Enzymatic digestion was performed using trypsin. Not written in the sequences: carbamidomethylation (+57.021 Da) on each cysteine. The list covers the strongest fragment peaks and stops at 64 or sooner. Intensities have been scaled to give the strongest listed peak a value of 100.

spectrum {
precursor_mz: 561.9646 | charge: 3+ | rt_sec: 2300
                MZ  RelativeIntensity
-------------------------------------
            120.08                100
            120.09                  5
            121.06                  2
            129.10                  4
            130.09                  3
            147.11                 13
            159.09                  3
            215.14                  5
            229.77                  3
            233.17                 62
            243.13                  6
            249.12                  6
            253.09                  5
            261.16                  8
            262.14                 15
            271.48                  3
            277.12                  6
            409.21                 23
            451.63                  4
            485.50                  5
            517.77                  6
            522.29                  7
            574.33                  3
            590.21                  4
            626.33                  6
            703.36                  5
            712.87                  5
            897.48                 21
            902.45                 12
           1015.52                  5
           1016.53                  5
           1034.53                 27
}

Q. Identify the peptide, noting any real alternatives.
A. FLEFIHDFLIFDK
Confidence in the match: 99%
Close rivals: none

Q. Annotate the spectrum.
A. imm F = 120.08, y1-H2O = 129.10, y1-NH3 = 130.09, y1 = 147.11, internal-LE-CO = 215.14, a2 = 233.17, internal-LE = 243.13, internal-EF-CO = 249.12, internal-HD = 253.09, b2 = 261.16, y2 = 262.14, internal-EF = 277.12, y3 = 409.21, y8^2 = 517.77, y4 = 522.29, y11-H2O^2 = 703.36, y7 = 897.48, b7 = 902.45, y8 = 1034.53

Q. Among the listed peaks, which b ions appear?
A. b2 and b7.

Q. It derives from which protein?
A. Type I restriction enzyme endonuclease subunit (EC574_02500, A0A438ZK57, Helicobacter pylori), residues 222 to 234; the same sequence is also encoded elsewhere (other genes: 31).

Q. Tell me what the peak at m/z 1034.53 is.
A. The peak at m/z 1034.53 is the ion y8, which here means the last 8 residues (HDFLIFDK), charge 1+.